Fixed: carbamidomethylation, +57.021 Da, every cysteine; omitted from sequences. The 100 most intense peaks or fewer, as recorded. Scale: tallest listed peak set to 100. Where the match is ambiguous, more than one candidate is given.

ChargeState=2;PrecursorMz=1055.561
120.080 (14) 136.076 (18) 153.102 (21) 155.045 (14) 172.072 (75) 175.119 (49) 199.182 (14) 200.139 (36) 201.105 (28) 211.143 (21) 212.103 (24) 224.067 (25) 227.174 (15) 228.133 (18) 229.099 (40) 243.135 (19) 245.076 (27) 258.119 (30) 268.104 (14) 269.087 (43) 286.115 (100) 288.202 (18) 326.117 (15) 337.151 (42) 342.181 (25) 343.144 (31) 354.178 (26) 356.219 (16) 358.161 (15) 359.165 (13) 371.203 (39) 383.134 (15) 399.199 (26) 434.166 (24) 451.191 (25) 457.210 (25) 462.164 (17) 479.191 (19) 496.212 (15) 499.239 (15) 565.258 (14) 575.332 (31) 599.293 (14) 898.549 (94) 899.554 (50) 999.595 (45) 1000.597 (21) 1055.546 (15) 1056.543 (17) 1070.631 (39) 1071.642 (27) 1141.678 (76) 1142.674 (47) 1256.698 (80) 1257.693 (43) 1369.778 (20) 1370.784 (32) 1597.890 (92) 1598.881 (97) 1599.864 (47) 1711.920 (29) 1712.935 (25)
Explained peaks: 175.12 [y1]; 288.20 [y2]; 575.33 [y5]; 898.55 [y8]; 999.60 [y9]; 1070.63 [y10]; 1141.68 [y11]; 1256.70 [y12]; 1369.78 [y13]; 1597.89 [y15]; 1711.92 [y16]; 172.07 [b2]; 286.12 [b3]; 399.20 [b4]; 155.05 [b2-NH3]; 268.10 [b3-H2O]; 269.09 [b3-NH3]; 496.21 [b5-NH3]; 258.12 [a3]; 371.20 [a4]; 200.14 [int NI-CO]; 201.11 [int PM-CO]; 211.14 [int PL]; 212.10 [int NP]; 227.17 [int LL]; 228.13 [int NI]; 229.10 [int PM]; 342.18 [int PMI]; 343.14 [int NPM]; 457.21 [int PMID]; 899.55 [y8 13C]; 1000.60 [y9 13C]; 1071.64 [y10 13C]; 1142.67 [y11 13C]; 1257.69 [y12 13C]; 1370.78 [y13 13C]; 1598.88 [y15 13C]; 1712.94 [y16 13C]
Ranked matches: {"GNNINPMIDAATPLLGMVLR": 0.99}
Modifications: none
Formula: C91H156N26O27S2
Share of listed intensity explained: 76%
Backbone bonds with an ion: 13 of 19
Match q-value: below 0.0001
From protein: Type IV / VI secretion system DotU domain-containing protein (PMI0741, B4ET53)
Protein's organism: Proteus mirabilis
Observed mass: 2109.107 Da
Order taken from the database: G1-N2, P6-M7, P13-L15, G16-V18

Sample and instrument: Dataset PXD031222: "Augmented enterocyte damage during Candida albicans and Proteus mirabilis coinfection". Organisms in this study: Candida albicans and Proteus mirabilis HI4320. Proteins were cut into peptides with trypsin. Spectra were acquired on Q Exactive HF.